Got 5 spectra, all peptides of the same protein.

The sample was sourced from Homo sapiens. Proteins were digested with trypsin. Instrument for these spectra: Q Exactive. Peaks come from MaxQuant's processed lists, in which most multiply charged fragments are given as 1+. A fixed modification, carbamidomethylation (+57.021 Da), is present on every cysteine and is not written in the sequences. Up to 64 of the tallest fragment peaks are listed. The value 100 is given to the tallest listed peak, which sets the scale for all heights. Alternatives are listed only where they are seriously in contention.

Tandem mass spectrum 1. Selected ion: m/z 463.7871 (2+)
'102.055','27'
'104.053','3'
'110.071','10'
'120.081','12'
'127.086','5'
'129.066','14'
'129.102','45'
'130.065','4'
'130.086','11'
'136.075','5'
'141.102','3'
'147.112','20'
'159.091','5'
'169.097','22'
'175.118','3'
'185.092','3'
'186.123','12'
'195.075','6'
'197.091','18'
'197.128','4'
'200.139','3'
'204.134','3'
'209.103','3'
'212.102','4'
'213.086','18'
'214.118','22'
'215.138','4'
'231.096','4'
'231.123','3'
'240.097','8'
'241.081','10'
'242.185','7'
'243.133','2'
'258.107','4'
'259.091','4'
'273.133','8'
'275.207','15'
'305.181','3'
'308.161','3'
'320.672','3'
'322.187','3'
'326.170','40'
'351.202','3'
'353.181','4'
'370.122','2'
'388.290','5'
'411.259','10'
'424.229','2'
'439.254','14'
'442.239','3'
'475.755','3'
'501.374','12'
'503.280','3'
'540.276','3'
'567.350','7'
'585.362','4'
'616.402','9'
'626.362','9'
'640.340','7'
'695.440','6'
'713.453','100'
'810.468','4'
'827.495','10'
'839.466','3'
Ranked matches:
- VNPDLLKK	99%
Ions assigned: 147.112 [y1], 275.207 [y2], 388.290 [y3], 501.374 [y4], 616.402 [y5], 713.453 [y6], 827.495 [y7], 214.118 [b2], 129.102 [y1-18], 130.086 [y1-17], 695.440 [y6-18], 810.468 [y7-17], 197.091 [b2-17], 186.123 [a2], 326.170 [internal PDL], 439.254 [internal PDLL], 567.350 [internal PDLLK]

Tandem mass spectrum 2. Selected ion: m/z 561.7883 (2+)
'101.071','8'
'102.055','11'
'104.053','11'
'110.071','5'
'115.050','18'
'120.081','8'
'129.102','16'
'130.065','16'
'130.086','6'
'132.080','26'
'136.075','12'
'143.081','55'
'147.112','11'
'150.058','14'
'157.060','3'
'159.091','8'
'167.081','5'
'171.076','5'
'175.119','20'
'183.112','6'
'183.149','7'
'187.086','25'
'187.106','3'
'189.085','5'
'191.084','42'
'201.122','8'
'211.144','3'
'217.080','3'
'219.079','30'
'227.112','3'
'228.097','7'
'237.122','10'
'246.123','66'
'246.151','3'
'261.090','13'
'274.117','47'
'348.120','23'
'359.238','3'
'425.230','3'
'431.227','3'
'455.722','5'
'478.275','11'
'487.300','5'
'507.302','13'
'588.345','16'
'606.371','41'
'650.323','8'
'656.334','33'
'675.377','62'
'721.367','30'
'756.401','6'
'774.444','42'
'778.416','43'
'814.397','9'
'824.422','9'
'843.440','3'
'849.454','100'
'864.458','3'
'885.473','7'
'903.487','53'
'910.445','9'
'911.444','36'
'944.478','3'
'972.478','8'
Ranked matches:
- SWAGDVGFRK	90%
- SMEVSTQLAR with an M+1 precursor	5%
The fragments do not clearly separate these candidates.
Ions assigned (top candidate): 147.112 [y1], 507.302 [y4], 606.371 [y5], 778.416 [y7], 849.454 [y8], 425.230 [y8(2+)], 274.117 [b2], 129.102 [y1-18], 130.086 [y1-17], 246.123 [a2], 120.081 [immonium F], 159.091 [immonium W]

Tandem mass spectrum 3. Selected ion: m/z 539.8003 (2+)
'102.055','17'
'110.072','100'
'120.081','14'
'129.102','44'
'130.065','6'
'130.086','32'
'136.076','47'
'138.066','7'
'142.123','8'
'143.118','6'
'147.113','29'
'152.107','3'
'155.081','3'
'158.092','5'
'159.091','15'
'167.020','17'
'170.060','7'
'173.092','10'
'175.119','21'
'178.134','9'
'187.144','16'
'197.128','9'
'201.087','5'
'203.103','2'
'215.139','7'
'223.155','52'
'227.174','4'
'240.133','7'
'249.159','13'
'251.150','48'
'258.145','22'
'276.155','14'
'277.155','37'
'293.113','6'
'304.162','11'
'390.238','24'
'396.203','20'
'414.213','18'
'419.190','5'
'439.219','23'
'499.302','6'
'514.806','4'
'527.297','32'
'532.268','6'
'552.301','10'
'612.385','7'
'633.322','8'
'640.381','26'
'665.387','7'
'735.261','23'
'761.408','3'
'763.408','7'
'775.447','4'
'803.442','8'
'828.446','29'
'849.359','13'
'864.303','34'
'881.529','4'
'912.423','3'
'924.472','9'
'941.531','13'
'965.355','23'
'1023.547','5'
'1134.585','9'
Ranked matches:
- HLYLLYEK	99%
Ions assigned: 147.113 [y1], 276.155 [y2], 439.219 [y3], 552.301 [y4], 665.387 [y5], 828.446 [y6], 941.531 [y7], 251.150 [b2], 414.213 [b3], 527.297 [b4], 640.381 [b5], 803.442 [b6], 129.102 [y1-18], 130.086 [y1-17], 258.145 [y2-18], 396.203 [b3-18], 223.155 [a2], 499.302 [a4], 612.385 [a5], 775.447 [a6], 227.174 [internal LL], 249.159 [internal LY-28], 277.155 [internal LY], 293.113 [internal YE], 390.238 [internal LYL], 102.055 [immonium E], 110.072 [immonium H], 136.076 [immonium Y]

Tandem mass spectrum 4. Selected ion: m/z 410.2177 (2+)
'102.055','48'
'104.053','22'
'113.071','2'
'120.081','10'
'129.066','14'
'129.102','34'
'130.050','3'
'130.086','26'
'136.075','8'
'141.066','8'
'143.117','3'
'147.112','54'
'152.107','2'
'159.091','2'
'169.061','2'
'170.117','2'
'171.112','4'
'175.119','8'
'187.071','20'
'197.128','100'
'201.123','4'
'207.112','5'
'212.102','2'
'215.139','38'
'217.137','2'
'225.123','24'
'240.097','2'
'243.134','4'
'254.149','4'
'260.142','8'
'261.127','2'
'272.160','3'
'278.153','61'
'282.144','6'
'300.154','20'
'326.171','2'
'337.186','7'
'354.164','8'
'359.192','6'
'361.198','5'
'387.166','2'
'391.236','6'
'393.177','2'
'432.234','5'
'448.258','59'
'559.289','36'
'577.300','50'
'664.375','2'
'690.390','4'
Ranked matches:
- ELEGLMK	99%
Ions assigned: 147.112 [y1], 278.153 [y2], 391.236 [y3], 448.258 [y4], 577.300 [y5], 690.390 [y6], 243.134 [b2], 129.102 [y1-18], 130.086 [y1-17], 260.142 [y2-18], 261.127 [y2-17], 559.289 [y5-18], 337.186 [y6-17(2+)], 225.123 [b2-18], 354.164 [b3-18], 102.055 [a1], 215.139 [a2], 143.117 [internal GL-28], 169.061 [internal EG-18], 171.112 [internal GL], 187.071 [internal EG], 282.144 [internal LEG-18], 300.154 [internal LEG], 104.053 [immonium M]

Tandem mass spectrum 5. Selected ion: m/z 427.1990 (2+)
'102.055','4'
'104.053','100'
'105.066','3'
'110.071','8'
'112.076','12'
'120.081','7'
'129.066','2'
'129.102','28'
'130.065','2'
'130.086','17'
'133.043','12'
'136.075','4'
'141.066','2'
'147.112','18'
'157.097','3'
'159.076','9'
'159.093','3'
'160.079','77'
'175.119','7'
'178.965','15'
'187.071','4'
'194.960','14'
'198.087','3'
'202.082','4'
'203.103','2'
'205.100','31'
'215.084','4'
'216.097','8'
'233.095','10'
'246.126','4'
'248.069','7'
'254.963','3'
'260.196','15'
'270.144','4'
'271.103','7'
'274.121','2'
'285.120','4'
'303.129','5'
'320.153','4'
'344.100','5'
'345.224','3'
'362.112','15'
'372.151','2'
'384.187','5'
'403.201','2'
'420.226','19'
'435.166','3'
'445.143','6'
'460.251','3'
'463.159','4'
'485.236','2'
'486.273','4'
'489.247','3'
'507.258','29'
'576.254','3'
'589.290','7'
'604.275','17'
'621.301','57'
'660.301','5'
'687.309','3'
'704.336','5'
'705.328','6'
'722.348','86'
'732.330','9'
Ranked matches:
- MTNSCLK	99%
Ions assigned: 147.112 [y1], 260.196 [y2], 420.226 [y3], 507.258 [y4], 621.301 [y5], 722.348 [y6], 233.095 [b2], 129.102 [y1-18], 130.086 [y1-17], 403.201 [y3-17], 489.247 [y4-18], 604.275 [y5-17], 704.336 [y6-18], 705.328 [y6-17], 215.084 [b2-18], 205.100 [a2], 198.087 [internal TN-18], 202.082 [internal NS], 216.097 [internal TN], 246.126 [internal CL-28], 248.069 [internal SC], 274.121 [internal CL], 285.120 [internal TNS-18], 303.129 [internal TNS], 344.100 [internal NSC-18], 362.112 [internal NSC], 463.159 [internal TNSC], 104.053 [immonium M], 133.043 [immonium C(cam)]

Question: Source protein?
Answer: Protein SLFN14 (SLFN14, P0C7P3).

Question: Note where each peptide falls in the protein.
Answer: MTNSCLK (32-38), VNPDLLKK (262-269), ELEGLMK (419-425), SWAGDVGFRK (441-450), HLYLLYEK (901-908).

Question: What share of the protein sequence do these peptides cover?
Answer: 40 of 912 amino acid residues (4%).